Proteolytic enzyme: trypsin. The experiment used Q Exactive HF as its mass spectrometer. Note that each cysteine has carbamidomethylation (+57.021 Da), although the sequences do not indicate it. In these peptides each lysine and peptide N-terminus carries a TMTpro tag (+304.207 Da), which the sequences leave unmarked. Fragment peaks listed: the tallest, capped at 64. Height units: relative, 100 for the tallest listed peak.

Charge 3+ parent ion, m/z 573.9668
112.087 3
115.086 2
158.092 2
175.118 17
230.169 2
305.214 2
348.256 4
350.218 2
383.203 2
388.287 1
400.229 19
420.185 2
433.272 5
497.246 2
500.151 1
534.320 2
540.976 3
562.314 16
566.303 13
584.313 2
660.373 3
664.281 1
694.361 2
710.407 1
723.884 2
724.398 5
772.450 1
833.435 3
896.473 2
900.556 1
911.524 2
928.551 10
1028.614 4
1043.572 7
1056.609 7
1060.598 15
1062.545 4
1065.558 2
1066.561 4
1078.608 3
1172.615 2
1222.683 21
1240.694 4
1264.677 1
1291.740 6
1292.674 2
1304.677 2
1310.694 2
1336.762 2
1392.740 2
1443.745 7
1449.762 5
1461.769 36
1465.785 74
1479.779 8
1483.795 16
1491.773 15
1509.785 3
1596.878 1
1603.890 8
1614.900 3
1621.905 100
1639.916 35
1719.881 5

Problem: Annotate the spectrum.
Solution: 175.118 y1 +R, 400.229 y3 +PQ, 664.281 y5 +PS(+79.97), 433.272 b1 +Q, 562.314 b2 +E, 772.450 b4 +PL, 928.551 b5 +R, 1056.609 b6 +Q, 158.092 y1-17, 383.203 y3-17, 566.303 y5-98, 694.361 y6-98, 1060.598 y9-98, 911.524 b5-17, 1222.683 b8-98, 660.373 b9-98^2+, 724.398 b10-98^2+, 534.320 a2, 900.556 a5, 1028.614 a6, 1719.881 precursor, 112.087 immonium R-17, 305.214 tag ion

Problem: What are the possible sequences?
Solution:
#1 QEPLRQPS(+79.97)PQR | 99%